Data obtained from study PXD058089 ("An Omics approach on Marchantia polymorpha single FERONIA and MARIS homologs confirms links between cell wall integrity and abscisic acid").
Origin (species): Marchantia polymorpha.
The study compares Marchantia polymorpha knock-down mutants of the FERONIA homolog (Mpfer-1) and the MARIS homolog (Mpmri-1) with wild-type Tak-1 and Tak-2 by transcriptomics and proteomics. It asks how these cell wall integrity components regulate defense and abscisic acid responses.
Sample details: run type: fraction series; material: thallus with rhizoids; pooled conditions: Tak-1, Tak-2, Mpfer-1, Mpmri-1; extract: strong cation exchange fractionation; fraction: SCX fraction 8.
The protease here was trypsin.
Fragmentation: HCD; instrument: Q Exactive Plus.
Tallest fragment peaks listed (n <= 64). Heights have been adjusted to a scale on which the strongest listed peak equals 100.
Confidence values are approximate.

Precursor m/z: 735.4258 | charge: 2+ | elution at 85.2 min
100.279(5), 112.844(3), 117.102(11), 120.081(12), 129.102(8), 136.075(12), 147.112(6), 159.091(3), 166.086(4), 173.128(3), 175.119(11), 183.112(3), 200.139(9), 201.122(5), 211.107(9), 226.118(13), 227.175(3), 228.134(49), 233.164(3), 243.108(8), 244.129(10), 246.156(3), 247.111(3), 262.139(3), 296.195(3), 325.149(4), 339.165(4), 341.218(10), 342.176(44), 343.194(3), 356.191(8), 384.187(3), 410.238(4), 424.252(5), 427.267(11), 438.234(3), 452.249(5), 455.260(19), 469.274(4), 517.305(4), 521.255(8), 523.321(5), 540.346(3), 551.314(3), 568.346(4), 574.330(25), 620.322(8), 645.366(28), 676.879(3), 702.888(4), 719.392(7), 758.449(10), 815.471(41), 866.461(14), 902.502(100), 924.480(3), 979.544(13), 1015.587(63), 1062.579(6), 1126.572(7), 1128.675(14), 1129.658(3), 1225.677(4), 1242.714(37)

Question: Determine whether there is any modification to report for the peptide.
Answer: No.

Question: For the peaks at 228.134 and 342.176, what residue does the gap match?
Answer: Observed 114.042, residue mass 114.043, matched to asparagine (N).

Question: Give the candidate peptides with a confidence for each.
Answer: VQNLLSGLAGSALAR
ID confidence: 0.99
Competing matches: none

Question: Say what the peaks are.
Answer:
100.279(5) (unknown), 112.844(3) (unknown), 117.102(11) (unknown), 120.081(12) (unknown), 129.102(8) (unknown), 136.075(12) (unknown), 147.112(6) (unknown), 159.091(3) (unknown), 166.086(4) (unknown), 173.128(3) (int. LS-CO), 175.119(11) (y1), 183.112(3) (int. LS-H2O), 200.139(9) (a2), 201.122(5) (int. LS), 211.107(9) (b2-NH3), 226.118(13) (unknown), 227.175(3) (int. LL), 228.134(49) (b2), 233.164(3) (unknown), 243.108(8) (int. QN), 244.129(10) (unknown), 246.156(3) (y2), 247.111(3) (unknown), 262.139(3) (unknown), 296.195(3) (unknown), 325.149(4) (b3-NH3), 339.165(4) (unknown), 341.218(10) (int. NLL), 342.176(44) (b3), 343.194(3) (int. SALA), 356.191(8) (int. QNL), 384.187(3) (unknown), 410.238(4) (unknown), 424.252(5) (unknown), 427.267(11) (a4), 438.234(3) (b4-NH3), 452.249(5) (unknown), 455.260(19) (b4), 469.274(4) (int. QNLL), 517.305(4) (y5), 521.255(8) (unknown), 523.321(5) (unknown), 540.346(3) (a5), 551.314(3) (b5-NH3), 568.346(4) (b5), 574.330(25) (y6), 620.322(8) (unknown), 645.366(28) (y7), 676.879(3) (y14-H2O++), 702.888(4) (unknown), 719.392(7) (unknown), 758.449(10) (y8), 815.471(41) (y9), 866.461(14) (unknown), 902.502(100) (y10), 924.480(3) (unknown), 979.544(13) (unknown), 1015.587(63) (y11), 1062.579(6) (unknown), 1126.572(7) (unknown), 1128.675(14) (y12), 1129.658(3) (unknown), 1225.677(4) (y13-NH3), 1242.714(37) (y13)

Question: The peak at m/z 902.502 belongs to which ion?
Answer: The annotation at m/z 902.502 is y10, which stands for the last 10 residues (SGLAGSALAR), charge 1+.

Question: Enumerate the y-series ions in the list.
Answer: y1, y2, y5, y6, y7, y8, y9, y10, y11, y12 and y13.